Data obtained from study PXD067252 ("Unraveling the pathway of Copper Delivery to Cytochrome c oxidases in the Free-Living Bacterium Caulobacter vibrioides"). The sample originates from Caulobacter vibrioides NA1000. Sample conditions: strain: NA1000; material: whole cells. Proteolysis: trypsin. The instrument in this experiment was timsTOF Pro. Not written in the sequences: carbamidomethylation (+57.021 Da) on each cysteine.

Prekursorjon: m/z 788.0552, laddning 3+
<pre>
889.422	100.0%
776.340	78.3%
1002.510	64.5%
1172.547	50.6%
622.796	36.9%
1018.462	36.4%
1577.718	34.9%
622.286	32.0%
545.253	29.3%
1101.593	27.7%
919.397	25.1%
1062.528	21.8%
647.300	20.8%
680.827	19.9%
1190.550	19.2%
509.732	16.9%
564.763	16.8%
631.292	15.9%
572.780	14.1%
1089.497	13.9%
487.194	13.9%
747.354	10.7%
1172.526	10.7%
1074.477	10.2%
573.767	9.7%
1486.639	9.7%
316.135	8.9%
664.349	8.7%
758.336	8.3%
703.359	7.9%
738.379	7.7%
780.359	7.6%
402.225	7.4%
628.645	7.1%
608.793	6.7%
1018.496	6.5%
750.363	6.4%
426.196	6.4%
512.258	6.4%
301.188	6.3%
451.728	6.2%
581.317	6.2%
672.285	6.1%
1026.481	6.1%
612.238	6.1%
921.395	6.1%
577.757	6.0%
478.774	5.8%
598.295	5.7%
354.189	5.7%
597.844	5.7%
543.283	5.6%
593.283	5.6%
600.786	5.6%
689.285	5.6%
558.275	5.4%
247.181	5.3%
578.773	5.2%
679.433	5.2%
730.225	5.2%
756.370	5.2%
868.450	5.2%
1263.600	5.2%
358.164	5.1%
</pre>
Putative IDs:
  DSHFIFGDVATAVIIEDADQAK, 99%
Modifications: none; Theoretical neutral mass: 2361.1489 Da; Matched intensity: 61%; Protein: 3-oxoacyl-(Acyl-carrier-protein) synthase III (CCNA_01509, A0A0H3C9K7); Organism: Caulobacter vibrioides; Order not shown by the fragments: D1-F4, I5-F6, G7-D8, D17-K22
Fragment ions: 358.164 = internal-IED | 487.194 = b4 | 509.732 = b9^2+ | 545.253 = b10^2+ | 622.286 = b12-18^2+ | 631.292 = b12^2+ | 647.300 = y6 | 664.349 = y13-17^2+ | 680.827 = b13^2+ | 747.354 = b6 | 758.336 = y7-18 | 776.340 = y7 | 889.422 = y8 | 919.397 = b8 | 1002.510 = y9 | 1018.462 = b9 | 1089.497 = b10 | 1101.593 = y10 | 1172.547 = b11-18 | 1190.550 = b11